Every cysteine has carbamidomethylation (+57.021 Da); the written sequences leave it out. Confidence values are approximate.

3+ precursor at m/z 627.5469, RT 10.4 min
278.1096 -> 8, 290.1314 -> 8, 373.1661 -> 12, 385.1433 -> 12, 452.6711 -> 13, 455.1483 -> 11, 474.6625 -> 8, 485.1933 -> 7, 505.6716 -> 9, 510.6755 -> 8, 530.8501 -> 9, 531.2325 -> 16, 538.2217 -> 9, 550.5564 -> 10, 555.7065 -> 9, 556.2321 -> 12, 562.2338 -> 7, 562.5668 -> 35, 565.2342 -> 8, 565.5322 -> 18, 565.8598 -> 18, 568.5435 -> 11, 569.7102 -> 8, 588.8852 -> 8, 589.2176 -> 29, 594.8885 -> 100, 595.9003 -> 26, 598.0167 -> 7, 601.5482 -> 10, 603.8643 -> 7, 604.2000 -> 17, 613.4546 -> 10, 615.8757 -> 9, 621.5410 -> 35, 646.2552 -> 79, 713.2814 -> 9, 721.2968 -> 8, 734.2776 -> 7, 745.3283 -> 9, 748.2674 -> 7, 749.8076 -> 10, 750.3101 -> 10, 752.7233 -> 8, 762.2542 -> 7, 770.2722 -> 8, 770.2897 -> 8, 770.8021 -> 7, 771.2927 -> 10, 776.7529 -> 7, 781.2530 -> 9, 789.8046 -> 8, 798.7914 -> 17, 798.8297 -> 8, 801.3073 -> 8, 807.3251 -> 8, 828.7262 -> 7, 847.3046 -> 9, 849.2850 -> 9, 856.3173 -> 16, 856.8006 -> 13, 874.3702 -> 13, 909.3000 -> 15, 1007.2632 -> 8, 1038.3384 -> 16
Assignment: ADGDS(ph)KGS(ph)EEVDSHCK
Estimated confidence: very high
Monoisotopic mass: 1879.6333 Da; Mass error: -7.6 ppm; Intensity explained: 43%; Cleavages seen: 4 of 15; Protein match: Ribosomal biogenesis protein LAS1L (LAS1L, Q9Y4W2); Taxon: Homo sapiens; Order not shown by the fragments: A1-E9, S13-K16
Annotated peaks: {"y6²⁺": 373.17, "b9-H3PO4²⁺": 455.15, "y4": 531.23, "b6-H3PO4": 556.23, "y10-H3PO4²⁺": 565.23, "parent-H3PO4³⁺": 594.89, "parent-H2O³⁺": 621.54, "y5": 646.26, "y6": 745.33, "y13-H3PO4²⁺": 770.29, "y14-H3PO4²⁺": 798.79, "y15-H3PO4²⁺": 856.32, "y7": 874.37, "b9-H3PO4": 909.30, "b9": 1007.26, "b10-H3PO4": 1038.34}

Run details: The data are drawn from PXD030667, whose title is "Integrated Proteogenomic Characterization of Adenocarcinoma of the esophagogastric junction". The sample analysed here came from Homo sapiens. Proteins were subjected to digestion with trypsin. Instrument for these spectra: autoflex.